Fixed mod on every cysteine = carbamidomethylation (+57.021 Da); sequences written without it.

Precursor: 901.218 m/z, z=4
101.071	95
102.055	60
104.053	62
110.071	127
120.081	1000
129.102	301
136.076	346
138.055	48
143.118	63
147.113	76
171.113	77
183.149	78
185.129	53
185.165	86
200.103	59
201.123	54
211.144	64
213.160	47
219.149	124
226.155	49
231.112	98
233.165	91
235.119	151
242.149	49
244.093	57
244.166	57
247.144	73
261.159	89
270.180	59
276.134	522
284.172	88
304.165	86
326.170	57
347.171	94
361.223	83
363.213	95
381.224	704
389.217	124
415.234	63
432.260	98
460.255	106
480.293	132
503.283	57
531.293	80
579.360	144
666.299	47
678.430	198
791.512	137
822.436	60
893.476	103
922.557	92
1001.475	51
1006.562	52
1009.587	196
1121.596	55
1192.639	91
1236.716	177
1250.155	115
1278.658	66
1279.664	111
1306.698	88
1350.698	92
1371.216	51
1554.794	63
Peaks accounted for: 147.113 is y1, 284.172 is y2, 381.224 is y3, 480.293 is y4, 579.360 is y5, 678.430 is y6, 791.512 is y7, 922.557 is y8, 1009.587 is y9, 1236.716 is y12, 1192.639 is y21^2, 1250.155 is y22^2, 1306.698 is y23^2, 1371.216 is y24^2, 276.134 is b3, 389.217 is b4, 460.255 is b5, 531.293 is b6, 129.102 is y1-18, 363.213 is y3-18, 101.071 is a2, 361.223 is a4, 432.260 is a5, 143.118 is internal-GI-28, 171.113 is internal-GI, 185.129 is internal-LA, 185.165 is internal-VL-28, 201.123 is internal-IS, 213.160 is internal-VL, 233.165 is internal-FL-28, 235.119 is internal-PH, 244.093 is internal-DQ, 261.159 is internal-FL, 102.055 is immonium E, 104.053 is immonium M, 110.071 is immonium H, 120.081 is immonium F, 136.076 is immonium Y
Proposed sequence: GAFLAASDQELDCDVLRLEYVGGISMLVVVPHK
Match confidence: very high
Lower-ranked matches: none in contention
Calculated monoisotopic mass: 3600.8320 Da
Matched intensity: 77%
Measured neutral mass: 3600.843 Da
Residues the ladder does not order: G1-F3, S7-Q9, C13-V21, G22-I24

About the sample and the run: Digestion protease: trypsin. The spectra were recorded on Q Exactive HF-X.